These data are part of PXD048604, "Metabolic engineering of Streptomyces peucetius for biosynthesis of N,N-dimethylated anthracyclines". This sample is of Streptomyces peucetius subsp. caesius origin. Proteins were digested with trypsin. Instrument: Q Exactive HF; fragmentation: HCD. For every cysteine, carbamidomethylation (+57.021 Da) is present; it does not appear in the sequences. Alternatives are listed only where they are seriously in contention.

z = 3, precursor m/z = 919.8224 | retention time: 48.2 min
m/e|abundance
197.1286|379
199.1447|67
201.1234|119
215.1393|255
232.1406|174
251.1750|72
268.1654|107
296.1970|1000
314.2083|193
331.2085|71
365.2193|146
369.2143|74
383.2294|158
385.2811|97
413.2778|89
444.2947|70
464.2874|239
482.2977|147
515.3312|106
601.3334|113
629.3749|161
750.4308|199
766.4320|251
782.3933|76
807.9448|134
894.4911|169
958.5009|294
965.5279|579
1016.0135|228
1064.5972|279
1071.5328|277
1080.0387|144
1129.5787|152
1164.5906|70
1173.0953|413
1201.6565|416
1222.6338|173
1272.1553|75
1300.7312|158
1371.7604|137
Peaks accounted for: y(2) +GR (232.1406) | y(3) +V (331.2085) | y(4) +L (444.2947) | y(5) +A (515.3312) | y(6) +N (629.3749) | y(7) +H (766.4320) | y(8) +Q (894.4911) | y(9) +A (965.5279) | y(10) +V (1064.5972) | y(11) +H (1201.6565) | y(11)++ (601.3334) | y(12) +V (1300.7312) | y(13) +A (1371.7604) | y(14)++ +K (750.4308) | y(15)++ +D (807.9448) | y(17)++ +WD (958.5009) | y(18)++ +D (1016.0135) | y(19)++ +Q (1080.0387) | y(20)++ +V (1129.5787) | y(21)++ +S (1173.0953) | y(22)++ +V (1222.6338) | y(23)++ +V (1272.1553) | b(2) +LT (215.1393) | b(3) +V (314.2083) | b(4) +V (413.2778) | y(19)-NH3++ (1071.5328) | y(21)-NH3++ (1164.5906) | b(2)-H2O (197.1286) | b(3)-H2O (296.1970) | b(5)-H2O (482.2977) | a(4) (385.2811) | internal VV (199.1447) | internal TV (201.1234)
Leading candidate: LTVVSVQDWDDKAVHVAQHNALVGR - very strong
Mods: none; Calculated mass: 2756.4358 Da; Precursor error: +3.5 ppm; Backbone bonds with an ion: 21 of 24; Protein: Fe-S cluster assembly protein SufD (sufD, A0ABY6I6X3); Residues: 182-206; Species: Streptomyces peucetius